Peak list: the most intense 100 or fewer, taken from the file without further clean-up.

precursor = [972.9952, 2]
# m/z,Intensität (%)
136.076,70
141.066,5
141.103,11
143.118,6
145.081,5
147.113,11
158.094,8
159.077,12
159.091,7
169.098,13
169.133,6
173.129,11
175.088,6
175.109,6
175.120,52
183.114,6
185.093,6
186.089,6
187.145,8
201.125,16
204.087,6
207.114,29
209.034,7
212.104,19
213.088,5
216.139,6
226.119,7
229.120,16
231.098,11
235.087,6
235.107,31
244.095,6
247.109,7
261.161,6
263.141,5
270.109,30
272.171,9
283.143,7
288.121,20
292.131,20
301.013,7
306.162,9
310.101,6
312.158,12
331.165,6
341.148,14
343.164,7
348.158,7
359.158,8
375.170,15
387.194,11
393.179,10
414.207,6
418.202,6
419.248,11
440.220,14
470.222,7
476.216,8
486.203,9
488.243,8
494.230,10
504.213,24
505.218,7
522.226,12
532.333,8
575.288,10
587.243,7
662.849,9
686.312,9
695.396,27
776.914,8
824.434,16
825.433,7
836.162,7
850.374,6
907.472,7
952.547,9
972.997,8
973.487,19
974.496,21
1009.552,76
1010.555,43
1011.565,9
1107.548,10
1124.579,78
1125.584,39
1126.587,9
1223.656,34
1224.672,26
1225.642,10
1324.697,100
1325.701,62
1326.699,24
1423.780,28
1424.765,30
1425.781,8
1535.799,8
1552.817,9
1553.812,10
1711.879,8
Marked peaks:
- y11, 1324.697
- y9, 1124.579
- y8, 1009.552
- Y immonium, 136.076
- y11 iso1, 1325.701
- y1, 175.120
- y8 iso1, 1010.555
- y9 iso1, 1125.584
- y10, 1223.656
- b2, 235.107
- int GTE-H2O, 270.109
- a2, 207.114
- y12, 1423.780
- y5, 695.396
- b5-H2O, 504.213
- y11 iso2, 1326.699
- b3, 292.131
- int GTE, 288.121
- int VT, 201.125
- int EV, 229.120
- y6, 824.434
- b4-H2O, 375.170
- int GT, 159.077
- b5, 522.226
- int TE, 231.098
- y3, 419.248
- int GTEV, 387.194
- int VT-CO, 173.129
- a5, 494.230
- y13 iso1, 1553.812
- b4, 393.179
- y9-NH3, 1107.548
- y8 iso2, 1011.565
- y13, 1552.817
- y9 iso2, 1126.587
- y11++, 662.849
- y7, 952.547
- y2, 306.162
- y4, 532.333
- y13++, 776.914
- precursor++, 972.997
- y13-NH3, 1535.799
- y1-NH3, 158.094
- int AGTE, 359.158
- b5-H2O iso1, 505.218
- y6 iso1, 825.433
- int VT-H2O, 183.114
- int TE-H2O, 213.088
- int GT-H2O, 141.066
Call: YAGTEVTVDGKEYLIMR
Confidence in the match: firm, 99%
PTMs: none | Chemical formula: C86H137N21O28S | Intensity explained: 70% | Cleavages seen: 15 of 16

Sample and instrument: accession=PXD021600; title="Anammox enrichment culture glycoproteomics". Organisms in this study: Candidatus Kuenenia stuttgartensis and Candidatus Brocadia sapporoensis. Experimental condition: material: enrichment culture biomass. Protein cleavage by trypsin. The spectra come from Q Exactive, and fragmentation was by HCD.